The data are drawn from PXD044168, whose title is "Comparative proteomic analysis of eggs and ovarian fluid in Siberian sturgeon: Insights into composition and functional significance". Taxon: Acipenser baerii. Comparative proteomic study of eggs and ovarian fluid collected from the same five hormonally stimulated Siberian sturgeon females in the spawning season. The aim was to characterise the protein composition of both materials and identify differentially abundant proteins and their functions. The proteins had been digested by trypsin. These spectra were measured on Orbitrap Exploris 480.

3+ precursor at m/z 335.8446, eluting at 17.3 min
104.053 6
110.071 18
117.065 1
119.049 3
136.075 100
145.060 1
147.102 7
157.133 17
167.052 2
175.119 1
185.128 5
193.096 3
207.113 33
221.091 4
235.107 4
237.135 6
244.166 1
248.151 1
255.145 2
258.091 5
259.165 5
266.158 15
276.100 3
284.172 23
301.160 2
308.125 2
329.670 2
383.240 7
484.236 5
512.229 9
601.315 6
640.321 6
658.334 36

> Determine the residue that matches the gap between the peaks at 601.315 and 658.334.
Observed 57.019, residue mass 57.021, matched to glycine (G).

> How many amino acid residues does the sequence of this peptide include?
It has 9 residues.

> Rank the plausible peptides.
LAYGSMVHK (99%)

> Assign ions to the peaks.
imm(Y) at 136.075, y6 at 658.334, internal AY-CO at 207.113, y2 at 284.172, imm(H) at 110.071, a2 at 157.133, y3 at 383.240, imm(M) at 104.053, internal VH at 237.135, y5 at 601.315, y6-H2O at 640.321, internal GSM-H2O at 258.091, b2 at 185.128, internal YG at 221.091, internal AY at 235.107, internal GSM at 276.100, internal YG-CO at 193.096, y6^2 at 329.670, internal YGS at 308.125, y5^2 at 301.160, internal GS at 145.060, internal GS-CO at 117.065

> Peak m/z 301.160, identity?
The identity of the m/z 301.160 peak is y5^2: the last 5 residues (SMVHK), charge 2+.

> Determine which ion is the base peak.
You are looking at imm(Y) at m/z 136.075, which corresponds to the immonium ion of tyrosine.